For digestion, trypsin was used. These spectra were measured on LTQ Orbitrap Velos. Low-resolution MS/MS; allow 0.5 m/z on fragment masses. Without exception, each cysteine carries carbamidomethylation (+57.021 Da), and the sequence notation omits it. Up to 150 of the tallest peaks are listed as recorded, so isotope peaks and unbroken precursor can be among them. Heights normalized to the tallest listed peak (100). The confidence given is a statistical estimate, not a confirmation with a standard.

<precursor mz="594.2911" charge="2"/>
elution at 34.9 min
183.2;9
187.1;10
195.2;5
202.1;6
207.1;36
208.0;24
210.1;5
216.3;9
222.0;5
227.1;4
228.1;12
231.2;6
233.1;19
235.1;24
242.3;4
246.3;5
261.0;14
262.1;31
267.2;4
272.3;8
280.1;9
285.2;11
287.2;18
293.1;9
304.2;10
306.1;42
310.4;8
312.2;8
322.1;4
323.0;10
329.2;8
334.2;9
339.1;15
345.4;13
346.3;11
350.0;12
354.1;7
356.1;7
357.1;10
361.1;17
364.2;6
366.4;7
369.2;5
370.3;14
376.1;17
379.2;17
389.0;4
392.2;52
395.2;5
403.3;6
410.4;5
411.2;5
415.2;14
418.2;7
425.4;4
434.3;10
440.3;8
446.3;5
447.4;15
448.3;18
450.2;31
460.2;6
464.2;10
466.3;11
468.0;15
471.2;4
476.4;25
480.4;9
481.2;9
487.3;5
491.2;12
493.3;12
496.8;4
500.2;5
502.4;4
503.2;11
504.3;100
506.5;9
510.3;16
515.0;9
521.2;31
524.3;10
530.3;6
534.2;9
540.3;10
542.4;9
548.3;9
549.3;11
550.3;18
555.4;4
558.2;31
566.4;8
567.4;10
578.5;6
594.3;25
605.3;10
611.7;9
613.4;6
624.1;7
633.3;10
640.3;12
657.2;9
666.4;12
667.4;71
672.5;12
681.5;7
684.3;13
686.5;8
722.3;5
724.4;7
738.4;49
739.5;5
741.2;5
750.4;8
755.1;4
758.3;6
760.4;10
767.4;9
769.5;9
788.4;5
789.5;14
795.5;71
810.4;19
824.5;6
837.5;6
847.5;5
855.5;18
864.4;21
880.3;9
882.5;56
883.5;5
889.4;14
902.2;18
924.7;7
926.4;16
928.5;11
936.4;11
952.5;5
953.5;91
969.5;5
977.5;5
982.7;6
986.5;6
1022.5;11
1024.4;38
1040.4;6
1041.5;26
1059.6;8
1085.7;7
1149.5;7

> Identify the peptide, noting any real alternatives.
YAASGAYGTQAK (confidence 0.99)

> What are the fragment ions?
504.3: y5 | 953.5: y10 | 795.5: y8 | 667.4: y6 | 882.5: y9 | 738.4: y7 | 306.1: b3 | 1024.4: y11 | 207.1: a2 | 450.2: b5 | 521.2: b6 | 1041.5: b11 | 235.1: b2 | 447.4: y4 | 684.3: b7 | 666.4: b7-H2O | 503.2: b6-H2O | 334.2: y6++ | 329.2: y3-NH3 | 739.5: y7 iso1 | 952.5: b10-H2O | 487.3: y5-NH3 | 883.5: y9 iso1

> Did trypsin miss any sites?
Count: 0.

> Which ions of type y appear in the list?
y4, y5, y6, y7, y8, y9, y10 and y11.

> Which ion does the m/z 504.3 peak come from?
The ion y5 gives the peak at m/z 504.3; it corresponds to the last 5 residues (GTQAK), charge 1+.

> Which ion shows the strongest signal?
It is y5 at m/z 504.3: the last 5 residues (GTQAK), charge 1+.